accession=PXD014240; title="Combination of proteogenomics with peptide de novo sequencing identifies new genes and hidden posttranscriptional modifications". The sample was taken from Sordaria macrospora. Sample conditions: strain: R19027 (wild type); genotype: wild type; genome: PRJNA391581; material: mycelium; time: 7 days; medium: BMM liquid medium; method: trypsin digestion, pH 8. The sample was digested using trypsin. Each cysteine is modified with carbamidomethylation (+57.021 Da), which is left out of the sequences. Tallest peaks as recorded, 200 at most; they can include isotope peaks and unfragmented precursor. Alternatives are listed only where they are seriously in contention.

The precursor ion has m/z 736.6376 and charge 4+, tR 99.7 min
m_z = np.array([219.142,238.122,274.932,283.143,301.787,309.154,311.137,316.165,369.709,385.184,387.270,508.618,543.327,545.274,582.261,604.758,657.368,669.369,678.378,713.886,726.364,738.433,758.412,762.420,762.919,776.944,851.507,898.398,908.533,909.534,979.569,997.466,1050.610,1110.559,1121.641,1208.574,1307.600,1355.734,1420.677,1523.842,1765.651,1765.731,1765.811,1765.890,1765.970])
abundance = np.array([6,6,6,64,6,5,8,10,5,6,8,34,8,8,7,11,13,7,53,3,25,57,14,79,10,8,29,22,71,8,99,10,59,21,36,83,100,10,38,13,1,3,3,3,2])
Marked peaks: 387.270 y3 +LVR, 738.433 y6 +HVD, 369.709 y6²⁺, 851.507 y7 +L, 908.533 y8 +G, 979.569 y9 +A, 1050.610 y10 +A, 1121.641 y11 +A, 1355.734 y13 +FS, 678.378 y13²⁺, 713.886 y14²⁺ +A, 1523.842 y15 +P, 762.420 y15²⁺, 508.618 y15³⁺, 311.137 b2 +YF, 1307.600 b11, 1420.677 b12 +L, 669.369 y13-H2O²⁺, 283.143 a2, 316.165 PAF internal, 545.274 PAFSAA internal, 762.919 y15²⁺ 13C, 909.534 y8 13C
Peptide: YFGDIVHNFDVLPAFSAAAGLHVDLVR - very likely, 90%
Chemical formula: C138H203N35O37
Calculated mass: 2942.5079 Da
Matched intensity: 75%
Bond coverage: 12 of 26
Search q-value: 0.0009
Source protein: 5-methyltetrahydropteroyltriglutamate--homocysteine S-methyltransferase (SMACR_05345, A0A8S8ZWH3)